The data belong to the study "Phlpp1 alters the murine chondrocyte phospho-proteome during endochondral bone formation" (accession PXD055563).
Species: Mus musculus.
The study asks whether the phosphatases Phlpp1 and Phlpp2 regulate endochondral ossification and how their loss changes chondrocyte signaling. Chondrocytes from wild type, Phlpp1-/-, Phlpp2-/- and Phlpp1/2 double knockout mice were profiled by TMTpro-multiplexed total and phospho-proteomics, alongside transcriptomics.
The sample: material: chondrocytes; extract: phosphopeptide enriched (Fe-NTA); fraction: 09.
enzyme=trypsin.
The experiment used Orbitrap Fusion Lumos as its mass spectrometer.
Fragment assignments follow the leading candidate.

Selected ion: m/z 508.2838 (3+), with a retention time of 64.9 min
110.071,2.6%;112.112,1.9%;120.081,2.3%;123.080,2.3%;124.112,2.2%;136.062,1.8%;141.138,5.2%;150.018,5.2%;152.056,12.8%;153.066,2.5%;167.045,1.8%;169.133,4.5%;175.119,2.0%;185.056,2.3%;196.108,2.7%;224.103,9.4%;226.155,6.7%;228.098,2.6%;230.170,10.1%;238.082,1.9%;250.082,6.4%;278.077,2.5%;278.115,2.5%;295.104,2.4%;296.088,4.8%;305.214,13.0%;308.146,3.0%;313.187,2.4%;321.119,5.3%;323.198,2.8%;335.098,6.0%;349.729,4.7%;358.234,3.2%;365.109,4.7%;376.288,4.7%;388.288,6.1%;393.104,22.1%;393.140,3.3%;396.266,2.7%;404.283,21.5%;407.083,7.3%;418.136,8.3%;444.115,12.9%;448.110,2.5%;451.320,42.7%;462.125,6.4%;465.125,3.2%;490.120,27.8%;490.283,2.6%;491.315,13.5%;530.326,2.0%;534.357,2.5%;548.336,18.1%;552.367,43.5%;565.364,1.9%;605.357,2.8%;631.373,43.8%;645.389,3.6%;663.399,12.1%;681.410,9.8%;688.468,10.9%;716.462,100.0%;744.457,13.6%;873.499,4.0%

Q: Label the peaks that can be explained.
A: y1+ (451.320) | y2+ (552.367) | y3+ (681.410) | b1+ (404.283) | b2+ (491.315) | b3+ (548.336) | y2-H2O+ (534.357) | y3-H2O+ (663.399) | b3-H2O+ (530.326) | b4-H3PO4+ (631.373) | b5-H3PO4+ (744.457) | b6-H3PO4+ (873.499) | a1+ (376.288) | whole tag (305.214)

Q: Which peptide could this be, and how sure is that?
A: [TMTpro]-VSGT[Phospho]LETK[TMTpro] (prob. 0.99)

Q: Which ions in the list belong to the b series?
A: b1, b2 and b3.

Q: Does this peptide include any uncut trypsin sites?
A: No missed sites.

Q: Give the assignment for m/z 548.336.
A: The identity of the m/z 548.336 peak is b3+: the first 3 residues (VSG), charge 1+.

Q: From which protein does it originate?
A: Non-selective voltage-gated ion channel VDAC2 (Vdac2, Q60930), residues 66 to 73.